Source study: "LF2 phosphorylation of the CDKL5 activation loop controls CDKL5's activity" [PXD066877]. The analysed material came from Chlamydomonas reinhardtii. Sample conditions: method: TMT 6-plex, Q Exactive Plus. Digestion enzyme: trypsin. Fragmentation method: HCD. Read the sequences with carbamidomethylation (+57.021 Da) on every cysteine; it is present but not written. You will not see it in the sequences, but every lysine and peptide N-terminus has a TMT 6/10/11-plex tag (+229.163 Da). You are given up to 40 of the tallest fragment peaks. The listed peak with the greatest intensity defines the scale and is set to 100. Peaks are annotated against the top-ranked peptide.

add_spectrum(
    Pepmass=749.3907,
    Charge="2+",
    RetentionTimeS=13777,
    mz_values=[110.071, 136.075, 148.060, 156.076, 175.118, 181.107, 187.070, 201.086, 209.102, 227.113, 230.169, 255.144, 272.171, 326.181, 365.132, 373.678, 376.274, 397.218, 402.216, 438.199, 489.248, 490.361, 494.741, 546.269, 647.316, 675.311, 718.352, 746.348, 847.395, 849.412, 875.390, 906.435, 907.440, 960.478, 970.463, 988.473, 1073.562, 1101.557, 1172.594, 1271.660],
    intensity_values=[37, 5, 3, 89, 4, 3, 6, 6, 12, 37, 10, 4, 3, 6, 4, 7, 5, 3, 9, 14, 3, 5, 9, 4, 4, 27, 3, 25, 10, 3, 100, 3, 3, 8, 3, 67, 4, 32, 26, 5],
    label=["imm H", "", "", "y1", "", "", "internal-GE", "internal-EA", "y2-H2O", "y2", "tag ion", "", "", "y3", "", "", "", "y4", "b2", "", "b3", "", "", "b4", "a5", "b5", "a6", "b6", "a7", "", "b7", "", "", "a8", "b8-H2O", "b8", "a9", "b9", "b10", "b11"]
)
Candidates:
1) GDSGEAELLAVAH, probability 99%
Formula: C61[13C]4H105N16[15N]O23 | Calculated mass: 1496.7674 Da | Precursor mass error: -0.4 ppm | Backbone bonds with an ion: 11 of 12 | Specificity: one end was not made by the enzyme